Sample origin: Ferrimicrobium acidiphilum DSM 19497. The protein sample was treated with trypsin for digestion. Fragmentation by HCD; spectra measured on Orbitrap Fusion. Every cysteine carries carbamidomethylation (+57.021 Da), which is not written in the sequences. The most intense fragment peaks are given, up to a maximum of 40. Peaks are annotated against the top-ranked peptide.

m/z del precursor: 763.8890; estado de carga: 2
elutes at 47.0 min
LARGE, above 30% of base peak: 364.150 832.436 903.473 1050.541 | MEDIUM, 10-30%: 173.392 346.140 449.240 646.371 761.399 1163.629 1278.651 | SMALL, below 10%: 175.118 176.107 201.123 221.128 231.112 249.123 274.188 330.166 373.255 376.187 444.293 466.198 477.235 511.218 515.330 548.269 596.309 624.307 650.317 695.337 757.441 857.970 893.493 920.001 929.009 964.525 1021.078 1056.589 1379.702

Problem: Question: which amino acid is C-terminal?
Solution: R, that is, arginine.

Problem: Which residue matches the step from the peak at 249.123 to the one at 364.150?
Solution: That is a gap of 115.027, so it matches aspartate (D) (residue mass 115.027).

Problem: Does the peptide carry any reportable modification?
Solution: No reportable modification.

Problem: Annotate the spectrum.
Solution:
y1	175.12
y2	274.19
y3	373.26
y4	444.29
y5	515.33
y6	646.37
y7	761.40
y8	832.44
y9	903.47
y10	1050.54
y11	1163.63
y12	1278.65
y13	1379.70
b2	249.12
b3	364.15
b4	477.24
b5	624.31
b6	695.34
b2-H2O	231.11
b3-H2O	346.14
a2	221.13
a4	449.24
a5	596.31
int(TDL)	330.17
int(DLF)	376.19

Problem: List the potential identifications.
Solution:
- FTDLFAADMAAVVR - 99%

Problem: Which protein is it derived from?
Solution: Adenylosuccinate synthetase (purA, A0A0D8FY96), residues 19 to 32.

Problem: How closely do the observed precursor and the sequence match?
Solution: Referenced to the computed m/z of 763.8872, the error is +2.3 ppm.